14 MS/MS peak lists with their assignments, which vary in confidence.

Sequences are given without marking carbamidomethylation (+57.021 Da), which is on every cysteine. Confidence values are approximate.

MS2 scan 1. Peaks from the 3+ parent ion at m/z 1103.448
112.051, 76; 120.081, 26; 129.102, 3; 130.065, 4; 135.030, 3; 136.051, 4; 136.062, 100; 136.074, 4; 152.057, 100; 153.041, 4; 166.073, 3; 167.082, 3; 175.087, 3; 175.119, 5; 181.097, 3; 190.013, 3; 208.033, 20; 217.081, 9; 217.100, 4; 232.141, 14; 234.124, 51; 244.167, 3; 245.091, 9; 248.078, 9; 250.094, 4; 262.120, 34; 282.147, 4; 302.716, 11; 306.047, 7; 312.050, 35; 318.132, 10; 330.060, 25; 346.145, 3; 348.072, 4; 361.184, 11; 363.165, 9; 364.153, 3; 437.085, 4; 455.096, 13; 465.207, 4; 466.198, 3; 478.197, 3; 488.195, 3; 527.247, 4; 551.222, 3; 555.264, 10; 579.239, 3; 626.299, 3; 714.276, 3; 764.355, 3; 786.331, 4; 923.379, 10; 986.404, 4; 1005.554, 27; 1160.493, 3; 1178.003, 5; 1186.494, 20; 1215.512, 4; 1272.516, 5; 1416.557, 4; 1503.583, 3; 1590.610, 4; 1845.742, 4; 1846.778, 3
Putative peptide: none found

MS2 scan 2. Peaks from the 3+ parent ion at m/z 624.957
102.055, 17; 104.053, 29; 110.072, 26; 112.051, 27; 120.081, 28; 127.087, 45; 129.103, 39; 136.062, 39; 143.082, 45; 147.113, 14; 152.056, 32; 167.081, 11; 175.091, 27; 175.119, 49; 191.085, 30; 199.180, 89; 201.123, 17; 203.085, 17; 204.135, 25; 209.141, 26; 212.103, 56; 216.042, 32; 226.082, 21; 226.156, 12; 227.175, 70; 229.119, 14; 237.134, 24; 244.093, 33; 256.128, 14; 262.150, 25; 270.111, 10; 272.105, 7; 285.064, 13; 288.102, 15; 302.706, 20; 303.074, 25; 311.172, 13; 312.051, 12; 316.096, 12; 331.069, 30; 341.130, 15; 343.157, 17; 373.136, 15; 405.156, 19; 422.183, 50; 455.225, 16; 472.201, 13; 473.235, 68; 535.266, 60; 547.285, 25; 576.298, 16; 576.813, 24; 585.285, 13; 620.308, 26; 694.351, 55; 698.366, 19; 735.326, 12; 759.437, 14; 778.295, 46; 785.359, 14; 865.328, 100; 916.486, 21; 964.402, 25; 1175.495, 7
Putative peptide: unassigned

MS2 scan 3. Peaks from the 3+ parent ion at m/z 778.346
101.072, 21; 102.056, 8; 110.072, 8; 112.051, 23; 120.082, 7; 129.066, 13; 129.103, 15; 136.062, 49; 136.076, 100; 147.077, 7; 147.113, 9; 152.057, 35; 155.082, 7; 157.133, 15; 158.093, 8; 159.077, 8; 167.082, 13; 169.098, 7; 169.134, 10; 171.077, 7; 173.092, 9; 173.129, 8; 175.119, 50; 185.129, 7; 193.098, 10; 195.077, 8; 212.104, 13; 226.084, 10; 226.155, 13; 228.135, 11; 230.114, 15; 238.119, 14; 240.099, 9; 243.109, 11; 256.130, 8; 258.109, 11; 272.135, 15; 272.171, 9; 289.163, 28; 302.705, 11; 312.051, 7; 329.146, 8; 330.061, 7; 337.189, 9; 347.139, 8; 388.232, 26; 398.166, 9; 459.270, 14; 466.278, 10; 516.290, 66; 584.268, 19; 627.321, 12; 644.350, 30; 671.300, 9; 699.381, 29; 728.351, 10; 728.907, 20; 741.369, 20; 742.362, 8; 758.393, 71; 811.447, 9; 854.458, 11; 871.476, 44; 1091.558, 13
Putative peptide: no peptide assigned

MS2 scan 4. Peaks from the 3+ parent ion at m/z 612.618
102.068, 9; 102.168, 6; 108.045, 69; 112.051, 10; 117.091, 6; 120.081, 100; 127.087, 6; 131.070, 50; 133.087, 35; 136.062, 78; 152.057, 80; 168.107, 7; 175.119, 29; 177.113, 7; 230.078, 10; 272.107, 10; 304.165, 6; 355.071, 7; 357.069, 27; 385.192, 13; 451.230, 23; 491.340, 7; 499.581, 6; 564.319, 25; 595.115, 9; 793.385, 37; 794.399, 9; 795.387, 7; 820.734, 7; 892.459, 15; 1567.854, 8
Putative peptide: AMS[+79.9663]ILNSFVNDIFER, 70%; or AMSILNS[+79.9663]FVNDIFER, 30%
Annotation for the leading candidate: imm F (120.08) | y1 (175.12) | b3-H3PO4 (272.11) | y2 (304.17) | b4-H3PO4 (385.19) | y3 (451.23) | y4 (564.32) | y6 (793.39) | y6 13C (794.40) | y7 (892.46)

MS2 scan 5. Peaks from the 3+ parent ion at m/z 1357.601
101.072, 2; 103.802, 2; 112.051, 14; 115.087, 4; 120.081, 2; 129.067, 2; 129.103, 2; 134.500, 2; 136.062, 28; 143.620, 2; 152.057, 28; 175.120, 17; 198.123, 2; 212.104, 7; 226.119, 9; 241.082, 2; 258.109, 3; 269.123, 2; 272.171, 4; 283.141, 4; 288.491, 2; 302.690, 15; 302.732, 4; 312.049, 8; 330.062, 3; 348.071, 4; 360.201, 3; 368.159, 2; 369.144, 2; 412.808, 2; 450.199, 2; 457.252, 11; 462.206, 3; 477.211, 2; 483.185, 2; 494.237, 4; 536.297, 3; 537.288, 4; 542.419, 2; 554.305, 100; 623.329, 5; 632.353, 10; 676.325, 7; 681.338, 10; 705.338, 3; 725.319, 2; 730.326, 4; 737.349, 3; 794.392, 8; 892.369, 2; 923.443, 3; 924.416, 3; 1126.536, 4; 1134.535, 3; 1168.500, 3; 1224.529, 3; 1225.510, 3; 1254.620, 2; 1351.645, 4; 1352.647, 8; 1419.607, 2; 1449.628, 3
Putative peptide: no reliable match

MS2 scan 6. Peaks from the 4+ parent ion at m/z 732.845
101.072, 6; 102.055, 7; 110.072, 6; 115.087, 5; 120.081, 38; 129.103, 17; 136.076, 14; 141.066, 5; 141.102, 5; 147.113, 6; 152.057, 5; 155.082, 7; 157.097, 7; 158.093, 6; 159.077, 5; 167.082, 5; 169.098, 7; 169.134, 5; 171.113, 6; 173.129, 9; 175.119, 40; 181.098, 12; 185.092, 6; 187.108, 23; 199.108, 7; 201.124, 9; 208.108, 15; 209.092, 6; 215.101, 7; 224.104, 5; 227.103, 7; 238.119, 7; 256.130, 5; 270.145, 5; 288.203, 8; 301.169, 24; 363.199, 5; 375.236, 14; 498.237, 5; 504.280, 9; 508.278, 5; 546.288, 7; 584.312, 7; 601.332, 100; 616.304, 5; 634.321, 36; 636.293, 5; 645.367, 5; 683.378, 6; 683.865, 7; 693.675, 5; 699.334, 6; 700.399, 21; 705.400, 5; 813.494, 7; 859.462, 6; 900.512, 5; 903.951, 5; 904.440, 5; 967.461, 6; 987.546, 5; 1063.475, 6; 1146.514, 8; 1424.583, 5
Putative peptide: no reliable match

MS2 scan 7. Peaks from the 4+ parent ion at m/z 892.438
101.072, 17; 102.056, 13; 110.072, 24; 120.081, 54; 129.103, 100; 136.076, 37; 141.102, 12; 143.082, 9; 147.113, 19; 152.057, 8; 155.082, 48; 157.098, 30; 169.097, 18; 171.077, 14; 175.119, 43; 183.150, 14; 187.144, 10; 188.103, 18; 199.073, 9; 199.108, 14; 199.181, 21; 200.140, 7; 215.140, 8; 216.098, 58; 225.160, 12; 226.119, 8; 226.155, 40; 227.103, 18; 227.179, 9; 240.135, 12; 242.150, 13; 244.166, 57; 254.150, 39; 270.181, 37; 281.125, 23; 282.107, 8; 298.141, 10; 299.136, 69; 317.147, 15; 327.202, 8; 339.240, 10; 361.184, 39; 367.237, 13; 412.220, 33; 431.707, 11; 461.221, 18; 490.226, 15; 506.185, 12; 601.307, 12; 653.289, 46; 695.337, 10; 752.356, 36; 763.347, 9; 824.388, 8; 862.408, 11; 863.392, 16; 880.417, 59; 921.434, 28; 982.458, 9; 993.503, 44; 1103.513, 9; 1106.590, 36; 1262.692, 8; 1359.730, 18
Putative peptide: unknown

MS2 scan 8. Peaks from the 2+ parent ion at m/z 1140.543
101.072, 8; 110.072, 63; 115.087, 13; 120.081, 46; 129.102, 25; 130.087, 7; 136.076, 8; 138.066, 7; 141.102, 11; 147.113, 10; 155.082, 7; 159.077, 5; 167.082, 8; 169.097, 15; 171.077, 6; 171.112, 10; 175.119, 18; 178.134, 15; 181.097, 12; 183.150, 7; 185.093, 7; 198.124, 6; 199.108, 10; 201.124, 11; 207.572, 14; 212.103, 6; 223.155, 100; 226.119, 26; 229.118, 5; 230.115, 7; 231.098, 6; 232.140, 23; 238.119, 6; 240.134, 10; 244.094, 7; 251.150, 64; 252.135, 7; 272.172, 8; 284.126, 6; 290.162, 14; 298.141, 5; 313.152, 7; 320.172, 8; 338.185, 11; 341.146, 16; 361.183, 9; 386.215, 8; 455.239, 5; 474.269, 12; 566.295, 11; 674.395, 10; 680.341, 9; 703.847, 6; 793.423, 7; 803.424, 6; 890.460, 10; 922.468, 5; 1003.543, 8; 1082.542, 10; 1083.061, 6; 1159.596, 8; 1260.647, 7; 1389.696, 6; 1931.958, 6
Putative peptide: HISLDNLETSS[+79.9663]ISESILEGR, 45%; or HISLDNLETS[+79.9663]SISESILEGR, 40%; or HISLDNLET[+79.9663]SSISESILEGR, 10%
Annotation for the leading candidate: imm H (110.07) | y1 (175.12) | int(IS) (201.12) | a2 (223.16) | int(LD) (229.12) | int(ET) (231.10) | y2 (232.14) | b2 (251.15) | b3-H2O (320.17) | b3 (338.19) | y3 (361.18) | y4 (474.27) | b5 (566.30) | y6 (674.40) | b6 (680.34) | b7 (793.42) | y7 (803.42) | y8 (890.46) | b8 (922.47) | y9 (1003.54) | y11-H3PO4 (1159.60) | y12-H3PO4 (1260.65) | y13-H3PO4 (1389.70) | y18-H3PO4 (1931.96)

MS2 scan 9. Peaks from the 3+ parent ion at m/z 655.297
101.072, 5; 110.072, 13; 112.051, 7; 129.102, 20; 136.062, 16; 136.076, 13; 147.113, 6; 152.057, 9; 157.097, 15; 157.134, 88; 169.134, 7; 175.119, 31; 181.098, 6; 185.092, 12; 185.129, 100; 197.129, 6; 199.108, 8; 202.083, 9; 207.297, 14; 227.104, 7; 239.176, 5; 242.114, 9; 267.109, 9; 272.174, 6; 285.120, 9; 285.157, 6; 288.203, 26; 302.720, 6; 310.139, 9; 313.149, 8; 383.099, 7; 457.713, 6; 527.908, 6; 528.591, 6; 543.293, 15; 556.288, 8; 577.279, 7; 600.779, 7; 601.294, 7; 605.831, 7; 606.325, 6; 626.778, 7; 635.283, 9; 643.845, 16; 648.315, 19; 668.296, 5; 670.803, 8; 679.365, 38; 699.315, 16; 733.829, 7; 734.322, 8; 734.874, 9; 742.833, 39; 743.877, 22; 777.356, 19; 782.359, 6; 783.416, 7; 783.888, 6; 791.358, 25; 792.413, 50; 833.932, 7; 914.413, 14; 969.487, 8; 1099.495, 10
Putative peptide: no reliable match

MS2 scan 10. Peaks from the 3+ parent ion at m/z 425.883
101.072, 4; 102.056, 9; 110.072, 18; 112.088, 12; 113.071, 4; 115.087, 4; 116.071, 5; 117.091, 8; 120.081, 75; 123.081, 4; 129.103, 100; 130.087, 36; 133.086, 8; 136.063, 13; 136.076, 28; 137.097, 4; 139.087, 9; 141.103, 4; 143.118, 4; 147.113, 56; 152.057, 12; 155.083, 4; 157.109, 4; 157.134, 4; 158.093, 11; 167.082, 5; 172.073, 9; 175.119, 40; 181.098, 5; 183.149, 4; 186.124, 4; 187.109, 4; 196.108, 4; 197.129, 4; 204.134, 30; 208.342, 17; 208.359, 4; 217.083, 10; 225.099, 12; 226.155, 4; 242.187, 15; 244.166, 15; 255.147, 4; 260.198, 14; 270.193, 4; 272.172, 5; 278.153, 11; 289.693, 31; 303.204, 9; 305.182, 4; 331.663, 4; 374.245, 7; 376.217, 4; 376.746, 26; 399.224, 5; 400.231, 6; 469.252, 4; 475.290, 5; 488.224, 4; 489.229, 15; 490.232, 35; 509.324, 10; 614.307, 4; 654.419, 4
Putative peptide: KISFTGS[+79.9663]TAVGK, 40%; or KISFT[+79.9663]GSTAVGK, 35%; or KIS[+79.9663]FTGSTAVGK, 20%
Annotation for the leading candidate: imm F (120.08) | y1-H2O (129.10) | y1-NH3 (130.09) | y1 (147.11) | y2-H2O (186.12) | y2-NH3 (187.11) | y2 (204.13) | b2 (242.19) | y3 (303.20) | y4 (374.25) | y5 (475.29)

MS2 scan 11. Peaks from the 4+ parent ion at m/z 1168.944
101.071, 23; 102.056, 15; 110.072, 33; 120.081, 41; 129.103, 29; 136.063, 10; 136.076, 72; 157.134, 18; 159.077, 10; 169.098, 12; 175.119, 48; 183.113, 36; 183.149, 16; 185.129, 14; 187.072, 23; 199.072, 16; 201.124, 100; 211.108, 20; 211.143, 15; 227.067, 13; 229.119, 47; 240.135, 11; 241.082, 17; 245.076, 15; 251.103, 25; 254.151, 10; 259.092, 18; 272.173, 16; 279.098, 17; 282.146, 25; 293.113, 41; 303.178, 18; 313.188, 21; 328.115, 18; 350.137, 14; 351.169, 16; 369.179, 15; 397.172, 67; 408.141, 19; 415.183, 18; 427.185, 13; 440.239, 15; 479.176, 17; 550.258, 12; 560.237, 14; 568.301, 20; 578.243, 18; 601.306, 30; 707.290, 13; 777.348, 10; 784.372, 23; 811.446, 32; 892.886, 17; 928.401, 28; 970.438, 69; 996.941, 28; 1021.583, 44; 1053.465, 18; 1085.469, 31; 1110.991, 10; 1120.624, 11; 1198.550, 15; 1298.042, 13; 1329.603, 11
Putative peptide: unidentified

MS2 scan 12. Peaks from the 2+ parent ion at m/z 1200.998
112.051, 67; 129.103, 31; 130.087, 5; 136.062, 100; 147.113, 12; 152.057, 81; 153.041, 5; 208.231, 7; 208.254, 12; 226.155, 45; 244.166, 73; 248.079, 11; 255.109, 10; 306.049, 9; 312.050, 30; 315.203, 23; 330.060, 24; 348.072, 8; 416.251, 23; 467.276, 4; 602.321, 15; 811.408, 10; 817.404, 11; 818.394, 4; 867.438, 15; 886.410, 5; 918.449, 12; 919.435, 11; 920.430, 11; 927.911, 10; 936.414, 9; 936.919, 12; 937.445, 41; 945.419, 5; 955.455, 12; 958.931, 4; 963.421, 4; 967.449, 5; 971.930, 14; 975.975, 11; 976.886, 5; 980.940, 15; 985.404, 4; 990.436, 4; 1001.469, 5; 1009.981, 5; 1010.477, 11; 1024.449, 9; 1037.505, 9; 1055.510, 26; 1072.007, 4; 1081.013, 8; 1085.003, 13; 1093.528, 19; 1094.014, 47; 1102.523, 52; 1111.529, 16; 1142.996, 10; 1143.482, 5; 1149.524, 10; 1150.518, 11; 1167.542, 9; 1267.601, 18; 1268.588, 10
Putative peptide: unidentified

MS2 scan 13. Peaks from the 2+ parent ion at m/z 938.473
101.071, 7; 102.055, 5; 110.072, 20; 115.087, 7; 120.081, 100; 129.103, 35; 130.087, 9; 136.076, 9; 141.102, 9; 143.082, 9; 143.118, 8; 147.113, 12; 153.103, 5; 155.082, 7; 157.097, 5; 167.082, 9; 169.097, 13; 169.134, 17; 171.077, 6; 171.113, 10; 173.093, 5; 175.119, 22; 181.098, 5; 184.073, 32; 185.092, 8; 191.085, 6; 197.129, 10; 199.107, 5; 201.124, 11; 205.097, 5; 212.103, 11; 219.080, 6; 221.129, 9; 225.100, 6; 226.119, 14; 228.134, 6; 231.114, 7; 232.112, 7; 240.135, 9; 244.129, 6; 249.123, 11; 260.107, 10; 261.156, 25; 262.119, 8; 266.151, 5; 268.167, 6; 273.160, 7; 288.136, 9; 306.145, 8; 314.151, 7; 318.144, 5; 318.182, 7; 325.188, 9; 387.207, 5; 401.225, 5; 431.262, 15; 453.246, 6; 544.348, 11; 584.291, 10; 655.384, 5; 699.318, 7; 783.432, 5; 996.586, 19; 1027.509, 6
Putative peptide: LGFTFS[+79.9663]FPVQQLGINK, 65%; or LGFT[+79.9663]FSFPVQQLGINK, 25%
Annotation for the leading candidate: imm Q (101.07) | imm F (120.08) | y1-H2O (129.10) | y1-NH3 (130.09) | a2 (143.12) | y1 (147.11) | b2-H2O (153.10) | b2 (171.11) | y2-NH3 (244.13) | y2 (261.16) | int(GFT-H2O) (288.14) | int(GFT) (306.15) | b3 (318.18) | int(PVQ) (325.19) | y4 (431.26) | int(PVQQ) (453.25) | y5 (544.35) | y6-NH3 (655.38) | y7-NH3 (783.43) | y9 (996.59)

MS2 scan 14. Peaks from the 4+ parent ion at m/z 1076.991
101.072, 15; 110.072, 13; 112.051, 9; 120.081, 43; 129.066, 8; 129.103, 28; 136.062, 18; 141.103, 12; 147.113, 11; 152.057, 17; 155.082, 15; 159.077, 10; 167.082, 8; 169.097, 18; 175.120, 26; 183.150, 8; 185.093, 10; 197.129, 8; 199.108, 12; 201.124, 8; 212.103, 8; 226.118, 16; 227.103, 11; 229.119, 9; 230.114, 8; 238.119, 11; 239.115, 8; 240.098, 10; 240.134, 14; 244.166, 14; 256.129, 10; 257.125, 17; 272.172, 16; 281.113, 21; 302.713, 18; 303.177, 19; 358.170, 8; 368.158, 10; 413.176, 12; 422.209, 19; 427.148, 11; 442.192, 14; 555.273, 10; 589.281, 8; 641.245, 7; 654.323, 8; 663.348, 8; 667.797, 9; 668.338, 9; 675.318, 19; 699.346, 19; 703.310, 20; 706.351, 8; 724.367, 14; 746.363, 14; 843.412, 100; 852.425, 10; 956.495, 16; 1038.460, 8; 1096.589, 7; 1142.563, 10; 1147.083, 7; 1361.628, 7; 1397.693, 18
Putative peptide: no reliable match

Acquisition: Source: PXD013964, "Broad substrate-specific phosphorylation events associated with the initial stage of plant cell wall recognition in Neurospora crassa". The biological material was derived from Neurospora crassa. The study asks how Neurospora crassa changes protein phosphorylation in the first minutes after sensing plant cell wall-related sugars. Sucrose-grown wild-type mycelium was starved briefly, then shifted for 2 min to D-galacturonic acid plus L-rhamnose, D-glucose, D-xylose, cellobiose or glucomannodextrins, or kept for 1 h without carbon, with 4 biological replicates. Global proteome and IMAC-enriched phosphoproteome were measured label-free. Data were collected on Q Exactive.